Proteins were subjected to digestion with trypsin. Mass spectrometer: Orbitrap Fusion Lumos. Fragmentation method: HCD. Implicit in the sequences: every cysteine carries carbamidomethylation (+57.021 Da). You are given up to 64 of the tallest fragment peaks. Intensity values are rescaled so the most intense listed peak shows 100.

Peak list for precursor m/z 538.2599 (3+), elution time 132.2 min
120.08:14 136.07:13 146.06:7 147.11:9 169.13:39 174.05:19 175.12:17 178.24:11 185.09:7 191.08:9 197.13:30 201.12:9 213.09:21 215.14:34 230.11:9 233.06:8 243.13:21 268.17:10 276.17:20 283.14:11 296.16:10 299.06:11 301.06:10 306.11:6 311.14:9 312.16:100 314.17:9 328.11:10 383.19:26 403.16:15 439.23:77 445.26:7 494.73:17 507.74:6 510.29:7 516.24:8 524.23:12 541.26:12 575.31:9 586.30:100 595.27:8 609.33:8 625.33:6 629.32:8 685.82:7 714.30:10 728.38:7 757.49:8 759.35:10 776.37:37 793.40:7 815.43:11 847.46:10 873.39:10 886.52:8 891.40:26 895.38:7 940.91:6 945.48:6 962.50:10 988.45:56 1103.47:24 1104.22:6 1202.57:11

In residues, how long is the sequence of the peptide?
Its length is 13 residues.

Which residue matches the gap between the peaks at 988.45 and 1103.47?
Delta = 115.02; match: aspartate (D) (residue mass 115.03).

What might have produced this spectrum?
ELAPVDPDW[+3.9949]FYTR
Assignment confidence: probable

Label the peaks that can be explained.
175.12 = y1; 276.17 = y2; 439.23 = y3; 586.30 = y4; 776.37 = y5; 891.40 = y6; 988.45 = y7; 494.73 = y7 2+; 1103.47 = y8; 685.82 = y11 2+; 243.13 = b2; 314.17 = b3; 510.29 = b5; 625.33 = b6; 759.35 = y5-NH3; 873.39 = y6-H2O; 296.16 = b3-H2O; 215.14 = a2; 169.13 = int PV-CO; 185.09 = int DP-CO; 197.13 = int PV; 213.09 = int DP; 268.17 = int APV; 283.14 = int FY-CO; 306.11 = int DW[+3.9949]; 311.14 = int FY; 312.16 = int PVD; 328.11 = int DPD; 383.19 = int APVD; 403.16 = int PDW[+3.9949]; 524.23 = int PVDPD; 714.30 = int PVDPDW[+3.9949]; 120.08 = F immonium; 136.07 = Y immonium

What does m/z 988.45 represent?
The peak at m/z 988.45 is y7: the last 7 residues (PDWFYTR), charge 1+.

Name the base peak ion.
For m/z 586.30, the assignment is y4: the last 4 residues (FYTR), charge 1+.